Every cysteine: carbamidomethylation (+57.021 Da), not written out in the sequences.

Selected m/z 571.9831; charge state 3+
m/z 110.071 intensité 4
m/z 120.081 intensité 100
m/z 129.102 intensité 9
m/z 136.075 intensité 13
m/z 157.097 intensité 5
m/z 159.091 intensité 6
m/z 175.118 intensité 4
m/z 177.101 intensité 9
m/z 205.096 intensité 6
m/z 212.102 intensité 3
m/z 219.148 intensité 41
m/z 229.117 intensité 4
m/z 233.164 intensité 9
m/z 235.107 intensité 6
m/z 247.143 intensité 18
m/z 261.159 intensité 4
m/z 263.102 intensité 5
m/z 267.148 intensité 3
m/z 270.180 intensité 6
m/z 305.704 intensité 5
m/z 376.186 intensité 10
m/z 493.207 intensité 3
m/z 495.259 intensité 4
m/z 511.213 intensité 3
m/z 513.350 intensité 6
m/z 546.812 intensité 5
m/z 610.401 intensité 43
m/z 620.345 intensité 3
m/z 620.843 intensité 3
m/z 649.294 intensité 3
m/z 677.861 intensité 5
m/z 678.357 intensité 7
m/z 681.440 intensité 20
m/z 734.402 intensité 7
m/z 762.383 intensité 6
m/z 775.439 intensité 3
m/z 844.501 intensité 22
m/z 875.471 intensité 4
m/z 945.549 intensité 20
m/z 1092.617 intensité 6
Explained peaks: 175.118 (y1 +R), 513.350 (y4 +PKL), 610.401 (y5 +P), 305.704 (y5++), 681.440 (y6 +A), 844.501 (y7 +Y), 945.549 (y8 +T), 1092.617 (y9 +F), 546.812 (y9++), 620.345 (y10++ +F), 677.861 (y11++ +D), 734.402 (y12++ +L), 247.143 (b2 +VF), 219.148 (a2), 229.117 (int. LD), 233.164 (int. FL-CO), 235.107 (int. YA), 261.159 (int. FL), 263.102 (int. DF), 376.186 (int. FLD), 511.213 (int. DFFT), 120.081 (F immonium), 136.075 (Y immonium), 620.843 (y10++ M+1), 678.357 (y11++ M+1)
Best hit: VFLDFFTYAPPKLR
How sure: confident, 99%
Chemical formula: C86H124N18O19 | Theoretical neutral mass: 1712.9290 Da | Error: -0.9 ppm | Bond coverage: 10 of 13 | From protein: Pumilio homolog 3 (PUM3, Q15397) | Protein's organism: Homo sapiens | Residues the ladder does not order: V1-F2, P11-L13

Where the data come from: Taxon: Homo sapiens. Sample conditions: extract: whole proteome; method: triplex SILAC (light/medium/heavy), basic reversed-phase fractionation, Q Exactive; silac mix: light lenalidomide 1 uM, medium lenalidomide 10 uM, heavy DMSO; fraction: 15. The enzyme used for digestion was trypsin. Method used for fragmentation: HCD.